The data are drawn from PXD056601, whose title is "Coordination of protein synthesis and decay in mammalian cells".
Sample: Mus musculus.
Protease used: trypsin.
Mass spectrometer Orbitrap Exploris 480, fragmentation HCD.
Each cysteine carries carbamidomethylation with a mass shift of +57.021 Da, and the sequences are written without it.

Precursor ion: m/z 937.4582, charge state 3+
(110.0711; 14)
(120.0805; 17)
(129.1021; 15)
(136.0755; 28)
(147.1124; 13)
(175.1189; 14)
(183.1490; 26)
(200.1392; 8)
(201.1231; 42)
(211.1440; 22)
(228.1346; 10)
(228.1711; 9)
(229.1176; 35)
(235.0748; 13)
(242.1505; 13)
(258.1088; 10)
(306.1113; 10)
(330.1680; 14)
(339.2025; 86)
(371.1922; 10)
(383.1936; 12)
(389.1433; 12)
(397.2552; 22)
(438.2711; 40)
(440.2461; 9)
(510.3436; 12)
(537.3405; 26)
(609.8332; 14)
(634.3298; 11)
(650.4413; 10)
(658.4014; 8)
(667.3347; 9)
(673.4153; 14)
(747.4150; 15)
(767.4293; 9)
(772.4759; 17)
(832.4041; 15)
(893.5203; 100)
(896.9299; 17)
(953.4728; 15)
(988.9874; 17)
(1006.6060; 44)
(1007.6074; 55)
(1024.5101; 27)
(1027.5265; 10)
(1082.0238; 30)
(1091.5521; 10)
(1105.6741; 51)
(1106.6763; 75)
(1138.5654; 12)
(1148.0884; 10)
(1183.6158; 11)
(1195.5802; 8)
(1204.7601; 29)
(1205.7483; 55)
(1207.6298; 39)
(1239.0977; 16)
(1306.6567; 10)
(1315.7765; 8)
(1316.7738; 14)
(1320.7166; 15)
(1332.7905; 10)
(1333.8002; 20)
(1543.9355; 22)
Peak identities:
1082.0238  y21 2+
136.0755  immonium Y
1024.5101  y20 2+
896.9299  y17 2+
988.9874  y19 2+
1239.0977  y24 2+
832.4041  y16 2+
953.4728  y18 2+
175.1189  y1
673.4153  y6
609.8332  y11 2+
1138.5654  y22 2+
1195.5802  y23 2+
Sequence: YGISNLDAAIEGASDDMTVVDAASLRR - 90%
Molecular formula: C117H192N34O44S
Monoisotopic mass: 2809.3552 Da
Mass error: -0.9 ppm
Organism: Mus musculus
Another precursor seems to contribute: DITPLQVVLPNTALHLK, 2+, precursor 936.55. Ions: y1 147.1124, b2 229.1176, b3 330.1680, y3 397.2552, y4 510.3436, b7 767.4293, y8 893.5203, y9 1006.6060, y10 1105.6741